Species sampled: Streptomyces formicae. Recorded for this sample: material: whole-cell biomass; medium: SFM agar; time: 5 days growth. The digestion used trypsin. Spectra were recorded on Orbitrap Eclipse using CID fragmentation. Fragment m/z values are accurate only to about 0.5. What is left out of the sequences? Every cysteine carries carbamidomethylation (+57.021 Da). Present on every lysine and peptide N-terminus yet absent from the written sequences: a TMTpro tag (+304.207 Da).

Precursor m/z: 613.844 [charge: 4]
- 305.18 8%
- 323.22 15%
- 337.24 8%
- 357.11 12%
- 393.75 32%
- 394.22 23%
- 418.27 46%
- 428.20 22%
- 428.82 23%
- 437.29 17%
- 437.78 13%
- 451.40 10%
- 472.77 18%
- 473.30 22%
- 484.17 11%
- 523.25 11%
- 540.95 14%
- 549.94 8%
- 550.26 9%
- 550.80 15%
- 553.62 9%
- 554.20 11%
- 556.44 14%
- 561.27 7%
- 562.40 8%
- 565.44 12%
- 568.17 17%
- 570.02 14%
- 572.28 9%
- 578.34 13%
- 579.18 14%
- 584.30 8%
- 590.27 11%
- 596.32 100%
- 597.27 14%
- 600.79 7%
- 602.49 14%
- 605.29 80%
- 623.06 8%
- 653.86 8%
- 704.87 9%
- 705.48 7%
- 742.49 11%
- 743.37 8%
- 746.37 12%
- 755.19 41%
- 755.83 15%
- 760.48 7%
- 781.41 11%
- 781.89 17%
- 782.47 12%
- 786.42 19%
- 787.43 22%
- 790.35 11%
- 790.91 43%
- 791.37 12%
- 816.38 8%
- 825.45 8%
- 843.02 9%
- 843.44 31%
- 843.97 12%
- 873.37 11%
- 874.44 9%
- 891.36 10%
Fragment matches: [(590.27, "y4"), (786.42, "y6"), (393.75, "y6 2+"), (873.37, "y7"), (418.27, "b1"), (602.49, "b3"), (760.48, "b5"), (653.86, "b10 2+"), (572.28, "y4-H2O"), (584.30, "b3-H2O"), (742.49, "b5-H2O"), (755.19, "b12 2+ or y13 2+"), (790.35, "y14 2+ or b13 2+")]
Putative peptide: IALASLATNFTTASPVTWQR
ID confidence: very high, 99%
Molecular formula: C105[13C]7H179N27[15N]2O32; Calculated monoisotopic mass: 2451.3446 Da; Backbone bonds with an ion: 7 of 19; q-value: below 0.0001; Taxon: Streptomyces formicae; Order taken from the database: A2-L3, A4-S5, L6-F10, T11-A13, P15-V16, T17-R20